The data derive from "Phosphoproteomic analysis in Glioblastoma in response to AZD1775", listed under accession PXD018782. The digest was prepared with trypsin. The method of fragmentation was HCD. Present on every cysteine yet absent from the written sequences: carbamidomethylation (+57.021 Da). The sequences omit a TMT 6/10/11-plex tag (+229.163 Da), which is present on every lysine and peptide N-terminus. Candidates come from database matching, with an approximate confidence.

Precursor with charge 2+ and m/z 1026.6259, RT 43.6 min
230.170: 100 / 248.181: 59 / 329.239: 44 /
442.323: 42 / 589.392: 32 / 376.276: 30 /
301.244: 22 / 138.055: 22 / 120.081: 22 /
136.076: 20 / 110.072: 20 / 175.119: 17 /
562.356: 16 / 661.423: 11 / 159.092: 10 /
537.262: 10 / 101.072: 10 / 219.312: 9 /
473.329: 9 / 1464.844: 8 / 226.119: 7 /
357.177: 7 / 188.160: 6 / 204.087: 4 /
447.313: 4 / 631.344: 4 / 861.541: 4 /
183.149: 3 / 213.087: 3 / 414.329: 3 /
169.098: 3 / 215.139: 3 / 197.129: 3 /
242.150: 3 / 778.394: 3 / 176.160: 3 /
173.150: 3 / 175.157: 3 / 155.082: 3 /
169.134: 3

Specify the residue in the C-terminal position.
Lysine (K).

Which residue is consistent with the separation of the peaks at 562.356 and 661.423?
Peak-to-peak difference 99.067; matches valine (V), residue mass 99.068.

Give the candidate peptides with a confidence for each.
VLFPATGYLSIVWK 99%

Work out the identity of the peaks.
imm(F): 120.08
imm(Y): 136.08
imm(W): 159.09
PA internal: 169.10
whole tag: 230.17
a1: 301.24
b1: 329.24
y1: 376.28
a2: 414.33
b2: 442.32
y2: 562.36
b3: 589.39
y3: 661.42
y5: 861.54

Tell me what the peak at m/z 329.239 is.
For m/z 329.239, the assignment is b1: the first residue (V), charge 1+.

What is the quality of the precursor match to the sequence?
Calculation gives m/z 1026.6185, hence an error of +7.2 ppm.